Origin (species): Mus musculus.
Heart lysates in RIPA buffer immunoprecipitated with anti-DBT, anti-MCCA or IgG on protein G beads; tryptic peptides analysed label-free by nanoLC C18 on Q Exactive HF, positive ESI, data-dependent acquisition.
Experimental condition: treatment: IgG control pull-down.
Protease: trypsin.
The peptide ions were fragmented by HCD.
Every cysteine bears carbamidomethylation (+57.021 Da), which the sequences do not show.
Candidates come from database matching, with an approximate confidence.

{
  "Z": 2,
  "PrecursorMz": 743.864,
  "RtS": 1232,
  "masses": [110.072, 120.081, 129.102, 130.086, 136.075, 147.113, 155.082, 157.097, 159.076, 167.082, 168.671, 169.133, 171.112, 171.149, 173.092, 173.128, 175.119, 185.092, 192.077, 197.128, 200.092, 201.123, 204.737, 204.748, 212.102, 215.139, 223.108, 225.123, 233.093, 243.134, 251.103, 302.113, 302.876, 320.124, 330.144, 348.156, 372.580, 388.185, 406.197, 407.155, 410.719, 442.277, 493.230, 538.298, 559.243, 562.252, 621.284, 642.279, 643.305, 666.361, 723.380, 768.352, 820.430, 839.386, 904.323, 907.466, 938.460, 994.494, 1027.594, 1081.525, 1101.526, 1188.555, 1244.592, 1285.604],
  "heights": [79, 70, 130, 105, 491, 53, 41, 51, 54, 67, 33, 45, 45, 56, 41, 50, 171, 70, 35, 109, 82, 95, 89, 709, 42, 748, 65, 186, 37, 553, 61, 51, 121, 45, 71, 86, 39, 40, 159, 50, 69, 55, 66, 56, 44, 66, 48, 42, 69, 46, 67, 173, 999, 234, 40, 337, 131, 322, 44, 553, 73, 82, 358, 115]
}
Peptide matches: {"[Acetyl]-SLYSSSPGGAYVTR": "favoured, 80%"}
Precursor neutral mass: 1485.713 Da
Assignments: y(1) at 175.119, y(4) at 538.298, y(6) at 666.361, y(7) at 723.380, y(8) at 820.430, y(8)(2+) at 410.719, y(9) at 907.466, y(10) at 994.494, y(11) at 1081.525, y(12) at 1244.592, b(2) at 243.134, b(3) at 406.197, b(4) at 493.230, b(2)-H2O at 225.123, b(3)-H2O at 388.185, b(5)-H2O at 562.252, a(2) at 215.139, internal PG at 155.082, internal SP-CO at 157.097, internal SP-H2O at 167.082, internal VT-CO at 173.128, internal SP at 185.092, internal VT at 201.123, internal PGG at 212.102, internal YS-CO at 223.108, internal YS-H2O at 233.093, internal YS at 251.103, imm(Y) at 136.075